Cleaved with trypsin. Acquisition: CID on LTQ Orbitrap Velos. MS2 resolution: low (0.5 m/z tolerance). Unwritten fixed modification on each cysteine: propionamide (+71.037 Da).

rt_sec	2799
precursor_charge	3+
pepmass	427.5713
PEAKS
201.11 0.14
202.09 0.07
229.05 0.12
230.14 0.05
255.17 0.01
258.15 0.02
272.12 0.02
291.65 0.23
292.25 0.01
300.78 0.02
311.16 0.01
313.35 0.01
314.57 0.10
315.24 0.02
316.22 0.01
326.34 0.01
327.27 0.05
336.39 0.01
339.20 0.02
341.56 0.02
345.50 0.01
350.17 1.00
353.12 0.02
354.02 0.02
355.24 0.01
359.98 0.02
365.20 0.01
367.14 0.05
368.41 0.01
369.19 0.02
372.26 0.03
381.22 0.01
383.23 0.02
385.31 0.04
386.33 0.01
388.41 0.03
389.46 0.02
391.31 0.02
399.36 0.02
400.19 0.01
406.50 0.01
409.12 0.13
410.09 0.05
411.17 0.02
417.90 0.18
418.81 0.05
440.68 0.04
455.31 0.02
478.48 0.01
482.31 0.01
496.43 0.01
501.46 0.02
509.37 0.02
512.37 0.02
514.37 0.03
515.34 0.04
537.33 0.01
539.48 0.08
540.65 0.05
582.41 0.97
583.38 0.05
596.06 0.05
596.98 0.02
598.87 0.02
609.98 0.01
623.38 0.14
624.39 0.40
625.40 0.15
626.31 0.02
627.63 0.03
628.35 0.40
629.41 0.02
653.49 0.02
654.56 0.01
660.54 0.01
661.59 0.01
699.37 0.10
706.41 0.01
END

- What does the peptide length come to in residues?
  The peptide is 11 residues long.

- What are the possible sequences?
  - AWEQLAPLPQK | firm, 99%

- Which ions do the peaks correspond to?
  291.65 y(5)++, 314.57 b(5)++, 327.27 y(6)++, 350.17 b(6)++, 372.26 y(3)+, 455.31 b(8)++, 515.34 b(4)+, 582.41 y(5)+, 583.38 y(5)+ 13C, 628.35 b(5)+, 629.41 b(5)+ 13C, 653.49 y(6)+, 699.37 b(6)+